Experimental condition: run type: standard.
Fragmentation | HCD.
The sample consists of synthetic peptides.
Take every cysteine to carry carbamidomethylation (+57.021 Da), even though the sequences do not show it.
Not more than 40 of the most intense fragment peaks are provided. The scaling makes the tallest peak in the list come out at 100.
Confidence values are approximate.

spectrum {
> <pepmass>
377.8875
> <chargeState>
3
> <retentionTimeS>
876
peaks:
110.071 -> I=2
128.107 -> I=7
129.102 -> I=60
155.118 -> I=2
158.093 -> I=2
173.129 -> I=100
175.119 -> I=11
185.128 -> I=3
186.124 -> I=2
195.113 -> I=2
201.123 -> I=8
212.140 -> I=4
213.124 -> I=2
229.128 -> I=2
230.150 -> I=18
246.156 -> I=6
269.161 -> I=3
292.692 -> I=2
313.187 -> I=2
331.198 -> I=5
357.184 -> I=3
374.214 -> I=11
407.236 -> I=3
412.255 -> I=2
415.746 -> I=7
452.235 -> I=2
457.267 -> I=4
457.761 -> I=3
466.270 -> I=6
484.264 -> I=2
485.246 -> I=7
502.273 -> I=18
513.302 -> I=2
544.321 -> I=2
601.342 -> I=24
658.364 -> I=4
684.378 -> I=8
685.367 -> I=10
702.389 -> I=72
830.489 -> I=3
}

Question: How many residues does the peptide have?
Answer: Peptide length = 10 residues.

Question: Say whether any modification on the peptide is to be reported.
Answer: None to report.

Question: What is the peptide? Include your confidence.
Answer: SITKTVQQAR [0.99]

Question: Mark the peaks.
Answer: 173.129 = a2 | 702.389 = y6 | 601.342 = y5 | 502.273 = y4 | 230.150 = int. TK | 374.214 = y3 | 175.119 = y1 | 685.367 = y6-NH3 | 684.378 = y6-H2O | 201.123 = b2 | 485.246 = y4-NH3 | 415.746 = y7++ | 466.270 = y8++ | 246.156 = y2 | 331.198 = int. TKT | 212.140 = int. TK-H2O | 457.267 = y8-H2O++ | 407.236 = y7-NH3++ | 357.184 = y3-NH3 | 457.761 = y8-NH3++ | 830.489 = y7 | 158.093 = y1-NH3 | 484.264 = y4-H2O | 313.187 = int. TKT-H2O | 513.302 = b5-H2O | 229.128 = y2-NH3 | 412.255 = b4-H2O

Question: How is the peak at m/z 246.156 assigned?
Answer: m/z 246.156 is due to y2, that is, the last 2 residues (AR), charge 1+.

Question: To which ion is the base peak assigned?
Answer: m/z 173.129 is a2: the first 2 residues (SI), charge 1+, minus CO.

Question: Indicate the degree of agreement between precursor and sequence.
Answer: Error -0.1 ppm vs. calculated m/z 377.8875.